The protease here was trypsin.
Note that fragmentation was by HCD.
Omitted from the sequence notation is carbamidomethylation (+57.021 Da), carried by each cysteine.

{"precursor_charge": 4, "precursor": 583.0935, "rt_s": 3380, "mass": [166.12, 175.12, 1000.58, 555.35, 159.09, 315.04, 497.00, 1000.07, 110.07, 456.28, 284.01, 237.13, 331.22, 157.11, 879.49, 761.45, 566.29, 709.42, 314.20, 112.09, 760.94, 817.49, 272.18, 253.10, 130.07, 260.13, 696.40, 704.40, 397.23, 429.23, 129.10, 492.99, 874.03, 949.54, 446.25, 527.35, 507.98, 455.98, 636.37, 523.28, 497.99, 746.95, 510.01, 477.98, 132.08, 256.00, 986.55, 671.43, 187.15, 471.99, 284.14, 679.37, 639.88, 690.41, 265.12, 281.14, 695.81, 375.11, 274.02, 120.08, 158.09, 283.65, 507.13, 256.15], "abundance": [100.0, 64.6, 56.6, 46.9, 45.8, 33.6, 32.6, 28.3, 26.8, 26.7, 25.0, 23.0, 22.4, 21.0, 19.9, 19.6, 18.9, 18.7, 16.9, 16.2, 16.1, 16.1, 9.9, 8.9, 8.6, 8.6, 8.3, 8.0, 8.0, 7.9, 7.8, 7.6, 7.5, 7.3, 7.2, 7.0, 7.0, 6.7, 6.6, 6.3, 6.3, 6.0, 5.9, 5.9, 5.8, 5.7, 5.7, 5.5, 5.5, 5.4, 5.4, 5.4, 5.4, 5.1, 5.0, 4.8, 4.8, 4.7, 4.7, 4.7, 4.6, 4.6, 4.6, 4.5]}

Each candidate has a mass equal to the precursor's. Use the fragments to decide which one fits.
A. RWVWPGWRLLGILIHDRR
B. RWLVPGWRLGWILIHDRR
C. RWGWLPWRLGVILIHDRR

The answer is B. The matched b and y ions number 10 for A, 14 for B and 10 for C.

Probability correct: 0.99
What each peak is: y2++ at 166.12, y1 at 175.12, b16++ isotope at 1000.58, b4 at 555.35, imm(W) at 159.09, b16++ at 1000.07, imm(H) at 110.07, b3 at 456.28, y2 at 331.22, y1-H2O at 157.11, y14-NH3++ at 879.49, b12++ isotope at 761.45, y4-NH3 at 566.29, b6 at 709.42, y2-NH3 at 314.20, imm(R-NH3) at 112.09, b12++ at 760.94, b13++ at 817.49, int. HD at 253.10, y5 at 696.40, b11++ at 704.40, y3-NH3 at 429.23, b14++ at 874.03, y3 at 446.25, a4 at 527.35, y5-NH3 at 679.37, y10++ at 639.88, y1-NH3 at 158.09, y4-NH3++ at 283.65